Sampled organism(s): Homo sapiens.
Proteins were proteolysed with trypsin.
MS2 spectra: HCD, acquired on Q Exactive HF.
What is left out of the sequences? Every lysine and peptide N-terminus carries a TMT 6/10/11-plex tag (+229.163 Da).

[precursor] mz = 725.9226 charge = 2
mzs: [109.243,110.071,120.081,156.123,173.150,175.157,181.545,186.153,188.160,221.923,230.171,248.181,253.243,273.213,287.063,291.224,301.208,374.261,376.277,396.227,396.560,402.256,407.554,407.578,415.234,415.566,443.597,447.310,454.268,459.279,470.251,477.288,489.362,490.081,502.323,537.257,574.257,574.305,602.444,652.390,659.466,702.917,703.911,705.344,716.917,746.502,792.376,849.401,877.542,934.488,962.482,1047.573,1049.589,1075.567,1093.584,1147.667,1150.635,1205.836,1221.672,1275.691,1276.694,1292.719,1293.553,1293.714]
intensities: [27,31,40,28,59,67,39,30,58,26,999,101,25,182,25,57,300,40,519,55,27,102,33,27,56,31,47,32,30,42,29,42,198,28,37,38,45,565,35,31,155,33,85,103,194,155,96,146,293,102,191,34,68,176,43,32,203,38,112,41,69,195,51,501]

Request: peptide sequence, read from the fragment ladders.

Precursor record: m/z 725.9226 | charge 2+ | neutral mass 1449.831 Da.

We read the y series from the C-terminus, starting from water plus a proton (19.018):
y1 376.277: +357.259 = K(+229.16)
y2 489.362: +113.085 = L/I
y3 602.444: +113.082 = L/I
y4 659.466: +57.022 = G
y5 746.502: +87.036 = S
y6 877.542: +131.040 = M
y8 1049.589: +172.047 = possibly D + G
y9 1150.635: +101.046 = T
From the last y ion to the whole peptide (MH+): 300.20 = A with the terminal +229.16

b ladder, read from the N-terminal end, beginning with a proton (1.007):
b1 301.208: +300.201 = A with the terminal +229.16
b2 402.256: +101.048 = T
b3 459.279: +57.023 = G
b4 574.305: +115.026 = D
b5 705.344: +131.039 = M
b6 792.376: +87.032 = S
b7 849.401: +57.025 = G
b8 962.482: +113.081 = L/I
b9 1075.567: +113.085 = L/I
Last b ion to whole peptide (MH+, less water): 357.26 = K(+229.16)

Sequence matched: ATGDMSGLLK (theoretical mass 1449.827 Da). The mass differences alone cannot distinguish L from I.

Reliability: 0.99
What each peak is: y1 = 376.277, y2 = 489.362, y3 = 602.444, y4 = 659.466, y5 = 746.502, y6 = 877.542, y8 = 1049.589, y9 = 1150.635, b1 = 301.208, b2 = 402.256, b3 = 459.279, b4 = 574.305, b5 = 705.344, b6 = 792.376, b7 = 849.401, b8 = 962.482, b9 = 1075.567, a1 = 273.213, a2 = 374.261, a8 = 934.488, a9 = 1047.573, precursor-H2O++ = 716.917, tag ion = 230.171